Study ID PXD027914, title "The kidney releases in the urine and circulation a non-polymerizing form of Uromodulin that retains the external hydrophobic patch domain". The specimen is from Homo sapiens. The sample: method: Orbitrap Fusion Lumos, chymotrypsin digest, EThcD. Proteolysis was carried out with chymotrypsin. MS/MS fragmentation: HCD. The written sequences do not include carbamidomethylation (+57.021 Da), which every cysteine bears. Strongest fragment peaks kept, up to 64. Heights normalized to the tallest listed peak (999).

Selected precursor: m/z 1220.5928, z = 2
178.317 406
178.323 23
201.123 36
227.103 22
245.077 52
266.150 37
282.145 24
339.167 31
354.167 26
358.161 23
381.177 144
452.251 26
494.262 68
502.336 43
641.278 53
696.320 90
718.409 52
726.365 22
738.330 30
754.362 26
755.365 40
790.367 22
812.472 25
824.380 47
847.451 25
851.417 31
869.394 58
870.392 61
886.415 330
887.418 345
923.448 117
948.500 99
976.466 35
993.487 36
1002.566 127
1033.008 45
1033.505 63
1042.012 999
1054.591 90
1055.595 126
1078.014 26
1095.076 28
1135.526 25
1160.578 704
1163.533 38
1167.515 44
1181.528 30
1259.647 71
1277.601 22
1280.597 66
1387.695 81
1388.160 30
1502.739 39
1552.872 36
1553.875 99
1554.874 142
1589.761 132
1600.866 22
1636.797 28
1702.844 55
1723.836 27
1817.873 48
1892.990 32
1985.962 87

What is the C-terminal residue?
That is leucine or isoleucine (L/I).

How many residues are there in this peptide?
A total of 22 residues.

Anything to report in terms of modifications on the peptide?
The answer is no.

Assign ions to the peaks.
502.336 -> y4 | 718.409 -> y6 | 847.451 -> y7 | 948.500 -> y8 | 1160.578 -> y10 | 1259.647 -> y11 | 1387.695 -> y12 | 1502.739 -> y13 | 1589.761 -> y14 | 1702.844 -> y15 | 1817.873 -> y16 | 1985.962 -> y18 | 993.487 -> y18++ | 1042.012 -> y19++ | 245.077 -> b2 | 358.161 -> b3 | 738.330 -> b7 | 851.417 -> b8 | 1181.528 -> b11 | 1280.597 -> b12 | 1033.008 -> y19-H2O++ | 1033.505 -> y19-NH3++ | 201.123 -> LS internal | 266.150 -> PPA internal | 381.177 -> PPAD internal | 494.262 -> PPADL internal

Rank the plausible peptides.
1. EDIPPADLSDQVPDTESETRIL (0.99)

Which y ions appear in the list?
y4, y6, y7, y8, y10, y11, y12, y13, y14, y15, y16, y18 and y19.